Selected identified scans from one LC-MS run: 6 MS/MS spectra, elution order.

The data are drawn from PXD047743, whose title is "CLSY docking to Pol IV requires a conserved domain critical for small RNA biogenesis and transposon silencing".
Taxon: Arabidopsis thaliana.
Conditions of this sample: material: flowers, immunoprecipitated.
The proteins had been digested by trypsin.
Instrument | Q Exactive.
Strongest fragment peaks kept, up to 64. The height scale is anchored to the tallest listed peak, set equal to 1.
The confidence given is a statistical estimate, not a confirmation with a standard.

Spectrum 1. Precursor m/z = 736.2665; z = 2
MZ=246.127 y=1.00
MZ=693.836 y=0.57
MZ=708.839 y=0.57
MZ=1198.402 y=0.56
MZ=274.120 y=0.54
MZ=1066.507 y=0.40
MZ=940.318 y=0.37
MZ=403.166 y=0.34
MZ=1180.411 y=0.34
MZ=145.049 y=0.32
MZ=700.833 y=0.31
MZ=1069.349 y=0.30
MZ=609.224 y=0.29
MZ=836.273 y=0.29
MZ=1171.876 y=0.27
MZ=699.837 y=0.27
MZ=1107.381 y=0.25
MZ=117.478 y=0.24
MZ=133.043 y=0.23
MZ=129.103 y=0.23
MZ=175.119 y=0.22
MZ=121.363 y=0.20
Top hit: C[Carbamidomethyl]LEESDEC[Carbamidomethyl]C[Carbamidomethyl]GGR
Probability correct: 0.90
Calculated monoisotopic mass: 1470.5174 Da; Species: Arabidopsis thaliana
Matched peaks:
MZ=246.127 y=1.00 annotation=a2+
MZ=693.836 y=0.57 annotation=?
MZ=708.839 y=0.57 annotation=?
MZ=1198.402 y=0.56 annotation=y10+
MZ=274.120 y=0.54 annotation=b2+
MZ=1066.507 y=0.40 annotation=?
MZ=940.318 y=0.37 annotation=y8+
MZ=403.166 y=0.34 annotation=b3+
MZ=1180.411 y=0.34 annotation=y10-H2O+
MZ=145.049 y=0.32 annotation=?
MZ=700.833 y=0.31 annotation=?
MZ=1069.349 y=0.30 annotation=y9+
MZ=609.224 y=0.29 annotation=y5+
MZ=836.273 y=0.29 annotation=y7-NH3+
MZ=1171.876 y=0.27 annotation=?
MZ=699.837 y=0.27 annotation=?
MZ=1107.381 y=0.25 annotation=?
MZ=117.478 y=0.24 annotation=?
MZ=133.043 y=0.23 annotation=a1+
MZ=129.103 y=0.23 annotation=?
MZ=175.119 y=0.22 annotation=y1+
MZ=121.363 y=0.20 annotation=?

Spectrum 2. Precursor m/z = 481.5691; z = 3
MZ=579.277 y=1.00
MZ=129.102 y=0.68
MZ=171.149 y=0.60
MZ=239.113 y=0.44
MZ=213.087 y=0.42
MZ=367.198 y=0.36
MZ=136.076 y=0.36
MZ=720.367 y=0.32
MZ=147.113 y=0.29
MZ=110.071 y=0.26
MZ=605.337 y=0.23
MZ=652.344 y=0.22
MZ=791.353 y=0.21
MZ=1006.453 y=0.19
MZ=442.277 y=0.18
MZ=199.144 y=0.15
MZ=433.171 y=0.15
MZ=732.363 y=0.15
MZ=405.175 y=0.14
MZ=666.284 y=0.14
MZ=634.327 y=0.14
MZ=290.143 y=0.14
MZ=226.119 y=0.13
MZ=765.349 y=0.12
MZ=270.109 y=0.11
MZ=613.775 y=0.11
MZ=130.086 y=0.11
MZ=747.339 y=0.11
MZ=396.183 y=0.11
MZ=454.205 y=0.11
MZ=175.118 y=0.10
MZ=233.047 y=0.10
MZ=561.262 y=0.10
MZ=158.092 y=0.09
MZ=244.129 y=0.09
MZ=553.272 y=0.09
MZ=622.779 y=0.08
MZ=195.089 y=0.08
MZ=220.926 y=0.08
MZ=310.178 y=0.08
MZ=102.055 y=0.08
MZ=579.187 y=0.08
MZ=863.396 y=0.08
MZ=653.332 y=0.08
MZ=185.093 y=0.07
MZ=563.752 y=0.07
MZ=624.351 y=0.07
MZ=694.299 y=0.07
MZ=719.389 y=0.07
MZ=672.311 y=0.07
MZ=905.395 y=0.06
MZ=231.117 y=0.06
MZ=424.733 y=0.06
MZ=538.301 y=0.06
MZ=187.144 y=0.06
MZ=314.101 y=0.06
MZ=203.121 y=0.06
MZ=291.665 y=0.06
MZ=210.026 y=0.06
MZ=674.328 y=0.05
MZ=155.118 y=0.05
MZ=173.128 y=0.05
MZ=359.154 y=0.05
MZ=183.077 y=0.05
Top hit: VVTHTNPDPDGYK
Probability correct: 0.99
Calculated monoisotopic mass: 1441.6838 Da
Matched peaks:
MZ=579.277 y=1.00 annotation=y5+
MZ=129.102 y=0.68 annotation=y1-H2O+
MZ=171.149 y=0.60 annotation=a2+
MZ=239.113 y=0.44 annotation=int. TH
MZ=213.087 y=0.42 annotation=int. PD
MZ=367.198 y=0.36 annotation=y3+
MZ=136.076 y=0.36 annotation=imm Y
MZ=720.367 y=0.32 annotation=?
MZ=147.113 y=0.29 annotation=y1+
MZ=110.071 y=0.26 annotation=imm H
MZ=605.337 y=0.23 annotation=?
MZ=652.344 y=0.22 annotation=b6+
MZ=791.353 y=0.21 annotation=y7+
MZ=1006.453 y=0.19 annotation=y9+
MZ=442.277 y=0.18 annotation=?
MZ=199.144 y=0.15 annotation=b2+
MZ=433.171 y=0.15 annotation=int. PDGY
MZ=732.363 y=0.15 annotation=b7-NH3+
MZ=405.175 y=0.14 annotation=?
MZ=666.284 y=0.14 annotation=?
MZ=634.327 y=0.14 annotation=b6-H2O+
MZ=290.143 y=0.14 annotation=y5++
MZ=226.119 y=0.13 annotation=?
MZ=765.349 y=0.12 annotation=?
MZ=270.109 y=0.11 annotation=int. PDG
MZ=613.775 y=0.11 annotation=y11-H2O++
MZ=130.086 y=0.11 annotation=y1-NH3+
MZ=747.339 y=0.11 annotation=?
MZ=396.183 y=0.11 annotation=y7++
MZ=454.205 y=0.11 annotation=int. THTN
MZ=175.118 y=0.10 annotation=?
MZ=233.047 y=0.10 annotation=?
MZ=561.262 y=0.10 annotation=y5-H2O+
MZ=158.092 y=0.09 annotation=?
MZ=244.129 y=0.09 annotation=?
MZ=553.272 y=0.09 annotation=?
MZ=622.779 y=0.08 annotation=y11++
MZ=195.089 y=0.08 annotation=?
MZ=220.926 y=0.08 annotation=?
MZ=310.178 y=0.08 annotation=y2+
MZ=102.055 y=0.08 annotation=?
MZ=579.187 y=0.08 annotation=?
MZ=863.396 y=0.08 annotation=?
MZ=653.332 y=0.08 annotation=?
MZ=185.093 y=0.07 annotation=int. PD-CO
MZ=563.752 y=0.07 annotation=y10-NH3++
MZ=624.351 y=0.07 annotation=a6+
MZ=694.299 y=0.07 annotation=y6+
MZ=719.389 y=0.07 annotation=?
MZ=672.311 y=0.07 annotation=y12++
MZ=905.395 y=0.06 annotation=y8+
MZ=231.117 y=0.06 annotation=?
MZ=424.733 y=0.06 annotation=?
MZ=538.301 y=0.06 annotation=b5+
MZ=187.144 y=0.06 annotation=?
MZ=314.101 y=0.06 annotation=?
MZ=203.121 y=0.06 annotation=?
MZ=291.665 y=0.06 annotation=?
MZ=210.026 y=0.06 annotation=?
MZ=674.328 y=0.05 annotation=?
MZ=155.118 y=0.05 annotation=?
MZ=173.128 y=0.05 annotation=?
MZ=359.154 y=0.05 annotation=?
MZ=183.077 y=0.05 annotation=?

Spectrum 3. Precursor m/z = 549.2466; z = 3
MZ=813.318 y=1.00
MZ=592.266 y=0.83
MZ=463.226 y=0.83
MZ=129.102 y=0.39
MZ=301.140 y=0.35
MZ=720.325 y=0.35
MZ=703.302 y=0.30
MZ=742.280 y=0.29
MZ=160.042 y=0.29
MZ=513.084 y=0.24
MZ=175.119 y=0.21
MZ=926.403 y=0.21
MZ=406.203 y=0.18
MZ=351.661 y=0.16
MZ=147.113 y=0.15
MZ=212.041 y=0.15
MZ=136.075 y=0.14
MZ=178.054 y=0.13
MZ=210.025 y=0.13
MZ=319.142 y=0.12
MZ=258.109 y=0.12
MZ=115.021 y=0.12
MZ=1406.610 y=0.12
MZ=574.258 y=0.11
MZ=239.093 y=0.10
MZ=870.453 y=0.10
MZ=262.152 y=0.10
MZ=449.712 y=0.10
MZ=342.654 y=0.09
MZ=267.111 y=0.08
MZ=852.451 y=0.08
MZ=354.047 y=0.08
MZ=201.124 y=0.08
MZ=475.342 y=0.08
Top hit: SQEHMEAIQEGGSSR
Probability correct: 0.99
Calculated monoisotopic mass: 1644.7162 Da
Matched peaks:
MZ=813.318 y=1.00 annotation=b7+
MZ=592.266 y=0.83 annotation=y6+
MZ=463.226 y=0.83 annotation=y5+
MZ=129.102 y=0.39 annotation=?
MZ=301.140 y=0.35 annotation=?
MZ=720.325 y=0.35 annotation=y7+
MZ=703.302 y=0.30 annotation=y7-NH3+
MZ=742.280 y=0.29 annotation=b6+
MZ=160.042 y=0.29 annotation=?
MZ=513.084 y=0.24 annotation=?
MZ=175.119 y=0.21 annotation=y1+
MZ=926.403 y=0.21 annotation=b8+
MZ=406.203 y=0.18 annotation=y4+
MZ=351.661 y=0.16 annotation=y7-H2O++
MZ=147.113 y=0.15 annotation=?
MZ=212.041 y=0.15 annotation=?
MZ=136.075 y=0.14 annotation=?
MZ=178.054 y=0.13 annotation=?
MZ=210.025 y=0.13 annotation=?
MZ=319.142 y=0.12 annotation=?
MZ=258.109 y=0.12 annotation=int. QE
MZ=115.021 y=0.12 annotation=?
MZ=1406.610 y=0.12 annotation=?
MZ=574.258 y=0.11 annotation=y6-H2O+
MZ=239.093 y=0.10 annotation=?
MZ=870.453 y=0.10 annotation=?
MZ=262.152 y=0.10 annotation=y2+
MZ=449.712 y=0.10 annotation=?
MZ=342.654 y=0.09 annotation=?
MZ=267.111 y=0.08 annotation=?
MZ=852.451 y=0.08 annotation=?
MZ=354.047 y=0.08 annotation=?
MZ=201.124 y=0.08 annotation=?
MZ=475.342 y=0.08 annotation=?

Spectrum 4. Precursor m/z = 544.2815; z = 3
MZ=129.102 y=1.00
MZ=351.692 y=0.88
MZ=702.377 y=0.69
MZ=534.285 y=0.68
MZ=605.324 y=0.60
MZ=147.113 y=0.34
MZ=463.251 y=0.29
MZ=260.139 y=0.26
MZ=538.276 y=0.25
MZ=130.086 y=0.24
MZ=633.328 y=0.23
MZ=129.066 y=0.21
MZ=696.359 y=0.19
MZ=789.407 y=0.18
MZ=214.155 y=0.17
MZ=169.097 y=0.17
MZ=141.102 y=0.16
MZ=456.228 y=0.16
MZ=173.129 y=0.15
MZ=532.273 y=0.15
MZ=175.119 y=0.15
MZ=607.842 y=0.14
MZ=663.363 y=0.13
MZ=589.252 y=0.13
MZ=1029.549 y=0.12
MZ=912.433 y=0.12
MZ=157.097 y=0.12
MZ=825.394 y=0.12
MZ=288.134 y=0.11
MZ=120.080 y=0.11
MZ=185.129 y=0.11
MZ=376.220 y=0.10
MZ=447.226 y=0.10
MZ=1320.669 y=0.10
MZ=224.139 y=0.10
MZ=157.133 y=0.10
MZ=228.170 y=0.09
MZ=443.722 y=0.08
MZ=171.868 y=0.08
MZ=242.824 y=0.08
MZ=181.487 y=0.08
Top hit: QLVKDEESPAASSAAK
Probability correct: 0.90
Calculated monoisotopic mass: 1629.8210 Da
Matched peaks:
MZ=129.102 y=1.00 annotation=y1-H2O+
MZ=351.692 y=0.88 annotation=y8++
MZ=702.377 y=0.69 annotation=y8+
MZ=534.285 y=0.68 annotation=y6+
MZ=605.324 y=0.60 annotation=y7+
MZ=147.113 y=0.34 annotation=y1+
MZ=463.251 y=0.29 annotation=y5+
MZ=260.139 y=0.26 annotation=?
MZ=538.276 y=0.25 annotation=precursor-H2O+++
MZ=130.086 y=0.24 annotation=y1-NH3+
MZ=633.328 y=0.23 annotation=?
MZ=129.066 y=0.21 annotation=?
MZ=696.359 y=0.19 annotation=b6-NH3+
MZ=789.407 y=0.18 annotation=y9+
MZ=214.155 y=0.17 annotation=a2+
MZ=169.097 y=0.17 annotation=int. PA
MZ=141.102 y=0.16 annotation=int. PA-CO
MZ=456.228 y=0.16 annotation=b8-H2O++
MZ=173.129 y=0.15 annotation=?
MZ=532.273 y=0.15 annotation=?
MZ=175.119 y=0.15 annotation=?
MZ=607.842 y=0.14 annotation=?
MZ=663.363 y=0.13 annotation=?
MZ=589.252 y=0.13 annotation=?
MZ=1029.549 y=0.12 annotation=?
MZ=912.433 y=0.12 annotation=b8-NH3+
MZ=157.097 y=0.12 annotation=?
MZ=825.394 y=0.12 annotation=b7-NH3+
MZ=288.134 y=0.11 annotation=?
MZ=120.080 y=0.11 annotation=?
MZ=185.129 y=0.11 annotation=?
MZ=376.220 y=0.10 annotation=y4+
MZ=447.226 y=0.10 annotation=?
MZ=1320.669 y=0.10 annotation=?
MZ=224.139 y=0.10 annotation=b2-H2O+
MZ=157.133 y=0.10 annotation=?
MZ=228.170 y=0.09 annotation=int. VK
MZ=443.722 y=0.08 annotation=?
MZ=171.868 y=0.08 annotation=?
MZ=242.824 y=0.08 annotation=?
MZ=181.487 y=0.08 annotation=?

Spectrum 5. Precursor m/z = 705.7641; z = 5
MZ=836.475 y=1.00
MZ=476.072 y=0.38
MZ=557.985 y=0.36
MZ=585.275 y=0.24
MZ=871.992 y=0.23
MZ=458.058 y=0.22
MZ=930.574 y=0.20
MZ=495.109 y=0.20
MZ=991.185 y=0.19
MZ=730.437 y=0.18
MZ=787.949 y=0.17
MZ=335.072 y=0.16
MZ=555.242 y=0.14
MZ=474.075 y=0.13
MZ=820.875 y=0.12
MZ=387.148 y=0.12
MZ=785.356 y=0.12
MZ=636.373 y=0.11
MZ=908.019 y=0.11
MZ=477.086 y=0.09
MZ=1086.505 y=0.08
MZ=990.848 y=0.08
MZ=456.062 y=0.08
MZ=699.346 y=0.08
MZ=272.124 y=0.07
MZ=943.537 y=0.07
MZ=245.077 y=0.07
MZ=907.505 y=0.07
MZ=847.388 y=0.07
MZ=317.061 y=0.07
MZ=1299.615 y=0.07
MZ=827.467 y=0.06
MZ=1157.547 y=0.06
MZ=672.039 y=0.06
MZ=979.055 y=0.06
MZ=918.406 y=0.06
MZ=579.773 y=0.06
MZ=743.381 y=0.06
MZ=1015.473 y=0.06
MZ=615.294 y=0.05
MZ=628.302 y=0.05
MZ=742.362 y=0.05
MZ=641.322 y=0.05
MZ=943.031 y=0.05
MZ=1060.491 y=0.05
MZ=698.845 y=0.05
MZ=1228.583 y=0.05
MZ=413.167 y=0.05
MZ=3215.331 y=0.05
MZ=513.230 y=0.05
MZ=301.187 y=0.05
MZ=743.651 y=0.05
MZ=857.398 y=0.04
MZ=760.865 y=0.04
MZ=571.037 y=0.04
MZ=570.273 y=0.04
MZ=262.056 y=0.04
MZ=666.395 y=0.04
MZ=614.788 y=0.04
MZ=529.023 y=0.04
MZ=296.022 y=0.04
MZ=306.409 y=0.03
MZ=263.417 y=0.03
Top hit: AAEDPAPASSSSKDSPAAAAAPDGATATKPKPPPIGPK
Probability correct: 0.90
Calculated monoisotopic mass: 3523.7795 Da
Matched peaks:
MZ=836.475 y=1.00 annotation=y17++
MZ=476.072 y=0.38 annotation=?
MZ=557.985 y=0.36 annotation=y17+++
MZ=585.275 y=0.24 annotation=?
MZ=871.992 y=0.23 annotation=y18++
MZ=458.058 y=0.22 annotation=?
MZ=930.574 y=0.20 annotation=y9+
MZ=495.109 y=0.20 annotation=?
MZ=991.185 y=0.19 annotation=y32+++ 13C
MZ=730.437 y=0.18 annotation=y15++
MZ=787.949 y=0.17 annotation=y16++
MZ=335.072 y=0.16 annotation=?
MZ=555.242 y=0.14 annotation=b6+
MZ=474.075 y=0.13 annotation=?
MZ=820.875 y=0.12 annotation=b18++
MZ=387.148 y=0.12 annotation=b4+
MZ=785.356 y=0.12 annotation=b17++
MZ=636.373 y=0.11 annotation=?
MZ=908.019 y=0.11 annotation=?
MZ=477.086 y=0.09 annotation=?
MZ=1086.505 y=0.08 annotation=?
MZ=990.848 y=0.08 annotation=y32+++
MZ=456.062 y=0.08 annotation=?
MZ=699.346 y=0.08 annotation=?
MZ=272.124 y=0.07 annotation=b3+
MZ=943.537 y=0.07 annotation=y20++ 13C
MZ=245.077 y=0.07 annotation=int. ED
MZ=907.505 y=0.07 annotation=y19++
MZ=847.388 y=0.07 annotation=b19-H2O++
MZ=317.061 y=0.07 annotation=?
MZ=1299.615 y=0.07 annotation=?
MZ=827.467 y=0.06 annotation=y17-H2O++
MZ=1157.547 y=0.06 annotation=?
MZ=672.039 y=0.06 annotation=?
MZ=979.055 y=0.06 annotation=?
MZ=918.406 y=0.06 annotation=?
MZ=579.773 y=0.06 annotation=?
MZ=743.381 y=0.06 annotation=?
MZ=1015.473 y=0.06 annotation=?
MZ=615.294 y=0.05 annotation=?
MZ=628.302 y=0.05 annotation=?
MZ=742.362 y=0.05 annotation=?
MZ=641.322 y=0.05 annotation=?
MZ=943.031 y=0.05 annotation=y20++
MZ=1060.491 y=0.05 annotation=?
MZ=698.845 y=0.05 annotation=?
MZ=1228.583 y=0.05 annotation=?
MZ=413.167 y=0.05 annotation=int. AEDP
MZ=3215.331 y=0.05 annotation=?
MZ=513.230 y=0.05 annotation=int. PDGATA
MZ=301.187 y=0.05 annotation=y3+
MZ=743.651 y=0.05 annotation=?
MZ=857.398 y=0.04 annotation=?
MZ=760.865 y=0.04 annotation=?
MZ=571.037 y=0.04 annotation=?
MZ=570.273 y=0.04 annotation=?
MZ=262.056 y=0.04 annotation=?
MZ=666.395 y=0.04 annotation=?
MZ=614.788 y=0.04 annotation=?
MZ=529.023 y=0.04 annotation=?
MZ=296.022 y=0.04 annotation=?
MZ=306.409 y=0.03 annotation=?
MZ=263.417 y=0.03 annotation=?

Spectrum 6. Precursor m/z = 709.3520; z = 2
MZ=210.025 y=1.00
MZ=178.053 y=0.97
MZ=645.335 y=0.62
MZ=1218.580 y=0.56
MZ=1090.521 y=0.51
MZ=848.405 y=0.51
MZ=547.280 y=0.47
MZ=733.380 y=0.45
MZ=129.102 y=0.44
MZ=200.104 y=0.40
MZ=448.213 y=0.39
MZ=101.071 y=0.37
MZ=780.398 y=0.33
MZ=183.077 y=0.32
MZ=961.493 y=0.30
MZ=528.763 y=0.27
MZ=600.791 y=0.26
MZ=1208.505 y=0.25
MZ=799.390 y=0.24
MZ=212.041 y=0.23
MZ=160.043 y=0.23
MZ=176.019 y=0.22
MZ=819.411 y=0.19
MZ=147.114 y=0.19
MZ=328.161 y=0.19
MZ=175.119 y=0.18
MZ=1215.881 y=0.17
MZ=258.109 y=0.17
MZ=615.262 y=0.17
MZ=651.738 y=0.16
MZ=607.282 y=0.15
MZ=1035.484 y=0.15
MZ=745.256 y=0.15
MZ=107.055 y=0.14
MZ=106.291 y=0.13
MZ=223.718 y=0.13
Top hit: AQQELDSVVGSER
Probability correct: 0.99
Calculated monoisotopic mass: 1416.6845 Da; Species: Arabidopsis thaliana
Matched peaks:
MZ=210.025 y=1.00 annotation=?
MZ=178.053 y=0.97 annotation=?
MZ=645.335 y=0.62 annotation=?
MZ=1218.580 y=0.56 annotation=y11+
MZ=1090.521 y=0.51 annotation=y10+
MZ=848.405 y=0.51 annotation=y8+
MZ=547.280 y=0.47 annotation=y5+
MZ=733.380 y=0.45 annotation=y7+
MZ=129.102 y=0.44 annotation=?
MZ=200.104 y=0.40 annotation=b2+
MZ=448.213 y=0.39 annotation=y4+
MZ=101.071 y=0.37 annotation=imm Q
MZ=780.398 y=0.33 annotation=?
MZ=183.077 y=0.32 annotation=b2-NH3+
MZ=961.493 y=0.30 annotation=y9+
MZ=528.763 y=0.27 annotation=?
MZ=600.791 y=0.26 annotation=y11-H2O++
MZ=1208.505 y=0.25 annotation=?
MZ=799.390 y=0.24 annotation=?
MZ=212.041 y=0.23 annotation=?
MZ=160.043 y=0.23 annotation=?
MZ=176.019 y=0.22 annotation=?
MZ=819.411 y=0.19 annotation=?
MZ=147.114 y=0.19 annotation=?
MZ=328.161 y=0.19 annotation=b3+
MZ=175.119 y=0.18 annotation=y1+
MZ=1215.881 y=0.17 annotation=?
MZ=258.109 y=0.17 annotation=?
MZ=615.262 y=0.17 annotation=?
MZ=651.738 y=0.16 annotation=?
MZ=607.282 y=0.15 annotation=?
MZ=1035.484 y=0.15 annotation=?
MZ=745.256 y=0.15 annotation=?
MZ=107.055 y=0.14 annotation=?
MZ=106.291 y=0.13 annotation=?
MZ=223.718 y=0.13 annotation=?